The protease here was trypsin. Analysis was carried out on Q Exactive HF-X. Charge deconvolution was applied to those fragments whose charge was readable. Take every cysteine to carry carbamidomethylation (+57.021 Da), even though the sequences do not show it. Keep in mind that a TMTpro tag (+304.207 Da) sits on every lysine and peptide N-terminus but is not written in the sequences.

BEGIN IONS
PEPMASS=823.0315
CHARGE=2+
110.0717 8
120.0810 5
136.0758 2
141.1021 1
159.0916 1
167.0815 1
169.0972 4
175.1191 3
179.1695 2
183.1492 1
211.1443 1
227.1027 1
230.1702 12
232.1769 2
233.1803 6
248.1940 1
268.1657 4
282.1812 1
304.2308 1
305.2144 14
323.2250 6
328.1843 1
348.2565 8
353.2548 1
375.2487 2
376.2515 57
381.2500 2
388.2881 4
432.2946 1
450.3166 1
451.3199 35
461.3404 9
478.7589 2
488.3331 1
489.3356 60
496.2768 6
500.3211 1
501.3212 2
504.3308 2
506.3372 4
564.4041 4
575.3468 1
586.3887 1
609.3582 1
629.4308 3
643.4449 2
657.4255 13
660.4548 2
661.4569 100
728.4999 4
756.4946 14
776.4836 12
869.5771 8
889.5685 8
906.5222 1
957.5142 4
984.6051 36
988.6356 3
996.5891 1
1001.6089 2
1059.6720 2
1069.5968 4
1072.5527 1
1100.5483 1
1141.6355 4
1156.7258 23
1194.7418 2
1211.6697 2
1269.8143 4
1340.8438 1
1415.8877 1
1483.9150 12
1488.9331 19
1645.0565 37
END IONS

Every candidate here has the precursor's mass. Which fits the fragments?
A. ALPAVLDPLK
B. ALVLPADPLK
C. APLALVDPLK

A. Matched b and y ions per candidate: 17 for A, 11 for B and 13 for C.

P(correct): 99%
Fragment annotation: 451.3199 = y1 +K, 564.4041 = y2 +L, 661.4569 = y3 +P, 776.4836 = y4 +D, 889.5685 = y5 +L, 988.6356 = y6 +V, 1059.6720 = y7 +A, 1156.7258 = y8 +P, 1269.8143 = y9 +L, 376.2515 = b1 +A, 489.3356 = b2 +L, 586.3887 = b3 +P, 657.4255 = b4 +A, 756.4946 = b5 +V, 869.5771 = b6 +L, 984.6051 = b7 +D, 1194.7418 = b9 +PL, 643.4449 = y3-18, 348.2565 = a1, 461.3404 = a2, 629.4308 = a4, 728.4999 = a5, 1645.0565 = parent, 141.1021 = PA-28 internal, 169.0972 = PA internal, 183.1492 = LP-28 internal, 211.1443 = LP internal, 268.1657 = PAV internal, 282.1812 = LPA internal, 328.1843 = VLD internal, 381.2500 = LPAV internal, 496.2768 = PAVLD internal, 305.2144 = whole tag